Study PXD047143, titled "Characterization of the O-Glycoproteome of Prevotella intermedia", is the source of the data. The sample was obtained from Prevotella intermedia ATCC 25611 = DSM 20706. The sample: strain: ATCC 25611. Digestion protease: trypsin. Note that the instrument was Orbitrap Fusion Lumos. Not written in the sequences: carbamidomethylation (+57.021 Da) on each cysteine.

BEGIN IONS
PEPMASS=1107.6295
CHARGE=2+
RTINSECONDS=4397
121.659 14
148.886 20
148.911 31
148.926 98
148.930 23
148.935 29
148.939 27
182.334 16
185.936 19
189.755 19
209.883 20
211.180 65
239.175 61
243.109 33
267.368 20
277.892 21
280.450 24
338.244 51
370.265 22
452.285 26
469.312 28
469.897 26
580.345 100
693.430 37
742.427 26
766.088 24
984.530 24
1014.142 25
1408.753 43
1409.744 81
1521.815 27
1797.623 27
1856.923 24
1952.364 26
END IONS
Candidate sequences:
- (+26.02)-VIVNQIIPTEVGFFNGIISK: tentative
Precursor neutral mass: 2213.244 Da
Matched peaks: 211.180 = a2, 239.175 = b2, 338.244 = b3, 452.285 = b4, 580.345 = b5, 693.430 = b6, 1408.753 = y13